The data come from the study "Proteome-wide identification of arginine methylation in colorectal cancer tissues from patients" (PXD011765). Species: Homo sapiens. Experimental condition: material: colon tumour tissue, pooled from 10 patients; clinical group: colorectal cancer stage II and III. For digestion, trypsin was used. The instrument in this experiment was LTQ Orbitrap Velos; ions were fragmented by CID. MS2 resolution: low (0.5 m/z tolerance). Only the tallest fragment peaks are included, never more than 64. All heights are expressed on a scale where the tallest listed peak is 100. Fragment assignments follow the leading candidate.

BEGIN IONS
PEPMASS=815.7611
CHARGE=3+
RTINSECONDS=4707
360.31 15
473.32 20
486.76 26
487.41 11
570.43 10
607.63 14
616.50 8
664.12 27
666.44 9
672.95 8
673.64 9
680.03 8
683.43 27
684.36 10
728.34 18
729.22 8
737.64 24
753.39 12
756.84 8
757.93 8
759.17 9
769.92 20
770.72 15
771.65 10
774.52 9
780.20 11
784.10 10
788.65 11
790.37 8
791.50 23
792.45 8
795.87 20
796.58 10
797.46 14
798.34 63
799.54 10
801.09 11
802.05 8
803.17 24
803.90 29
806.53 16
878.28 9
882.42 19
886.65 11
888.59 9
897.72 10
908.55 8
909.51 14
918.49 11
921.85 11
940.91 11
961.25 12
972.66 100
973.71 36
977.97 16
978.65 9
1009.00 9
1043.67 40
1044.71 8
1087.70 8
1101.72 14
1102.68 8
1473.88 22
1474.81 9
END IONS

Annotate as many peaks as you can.
ion	m/z
y3	360.31
y4	473.32
y7	774.52
y9	972.66
y10	1101.72
y13^2+	680.03
b6	570.43
b7	683.43
b11	1087.70
b13^2+	616.50
b14^2+	672.95
b15	1473.88
b15^2+	737.64
b21^2+	1043.67
b7-17	666.44
b14-18^2+	664.12
b18-18^2+	878.28
y14^2+ or b8-17	753.39
b7 isotope	684.36
y9 isotope	973.71
y10 isotope	1102.68
b15 isotope	1474.81

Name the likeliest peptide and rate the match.
PASSNLLSGLM[Oxidation]GSLEPTTSLLGQR, 99%